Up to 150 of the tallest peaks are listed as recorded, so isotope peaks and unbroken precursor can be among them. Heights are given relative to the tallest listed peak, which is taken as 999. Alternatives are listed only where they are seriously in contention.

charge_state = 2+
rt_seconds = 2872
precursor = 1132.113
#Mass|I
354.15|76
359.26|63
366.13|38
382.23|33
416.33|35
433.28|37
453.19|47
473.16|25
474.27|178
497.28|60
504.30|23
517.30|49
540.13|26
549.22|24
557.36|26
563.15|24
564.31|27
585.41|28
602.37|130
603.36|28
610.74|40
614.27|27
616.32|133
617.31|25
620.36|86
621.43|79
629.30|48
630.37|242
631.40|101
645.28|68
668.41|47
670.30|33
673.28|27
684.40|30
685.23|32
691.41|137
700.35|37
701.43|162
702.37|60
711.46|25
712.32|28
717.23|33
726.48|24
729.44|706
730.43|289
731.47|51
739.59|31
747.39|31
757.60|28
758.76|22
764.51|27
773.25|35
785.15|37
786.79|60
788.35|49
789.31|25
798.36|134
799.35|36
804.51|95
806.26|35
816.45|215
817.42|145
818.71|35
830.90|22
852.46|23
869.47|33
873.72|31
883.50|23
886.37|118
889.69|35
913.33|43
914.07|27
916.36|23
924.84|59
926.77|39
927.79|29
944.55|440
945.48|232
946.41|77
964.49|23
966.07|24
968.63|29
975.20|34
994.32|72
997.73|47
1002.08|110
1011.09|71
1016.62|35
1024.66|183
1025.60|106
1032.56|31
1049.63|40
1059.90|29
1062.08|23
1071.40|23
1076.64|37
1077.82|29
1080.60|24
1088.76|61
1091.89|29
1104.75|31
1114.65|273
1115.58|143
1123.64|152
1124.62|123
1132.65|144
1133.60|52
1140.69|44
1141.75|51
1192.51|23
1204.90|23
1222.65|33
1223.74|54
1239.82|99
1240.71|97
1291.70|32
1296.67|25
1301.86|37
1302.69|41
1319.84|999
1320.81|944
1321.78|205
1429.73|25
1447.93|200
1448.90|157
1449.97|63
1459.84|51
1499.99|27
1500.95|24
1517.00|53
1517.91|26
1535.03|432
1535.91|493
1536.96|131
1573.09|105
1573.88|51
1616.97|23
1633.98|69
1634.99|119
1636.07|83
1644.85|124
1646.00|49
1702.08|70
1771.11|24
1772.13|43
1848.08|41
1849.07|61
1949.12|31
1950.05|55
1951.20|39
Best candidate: YISEHVSKPVVGYIAGFTAPK
Est. probability: 0.99
Molecular formula: C107H163N25O29
Monoisotopic mass: 2262.2049 Da
Matched intensity: 56%
Bonds covered: 12 of 20
Species: Cutibacterium granulosum
Precursor neutral mass: 2262.211 Da
Order not fixed by the main ion series: Y1-E4, P9-V10, G12-Y13, G16-F17, A19-K21
Fragment ions: y4 (416.33), y6 (620.36), y7 (691.41), y8 (804.51), y10 (1024.66), y13 (1319.84), y14 (1447.93), y15 (1535.03), y16 (1633.98), y17 (1771.11), y17^2+ (886.37), b5 (630.37), b6 (729.44), b7 (816.45), b8 (944.55), b10 (1140.69), b11 (1239.82), b13 (1459.84), b17 (1848.08), b18 (1949.12), y13-18 (1301.86), y15-18 (1517.00), y16-17 (1616.97), b6-18 (711.46), b7-18 (798.36), a6 (701.43), a5 or y6-18 (602.37), b5 isotope (631.40), b6 isotope (730.43), b7-18 isotope (799.35), b7 isotope (817.42), b8 isotope (945.48), y10 isotope (1025.60), b11 isotope (1240.71), y13 isotope (1320.81), y14 isotope (1448.90), y15 isotope (1535.91)

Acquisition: The sample derives from Cutibacterium granulosum DSM 20700. Proteins were subjected to digestion with trypsin. Spectra were acquired by CID fragmentation; the instrument was Orbitrap Fusion Lumos. Fragments were measured at unit resolution, so match them within 0.5 m/z.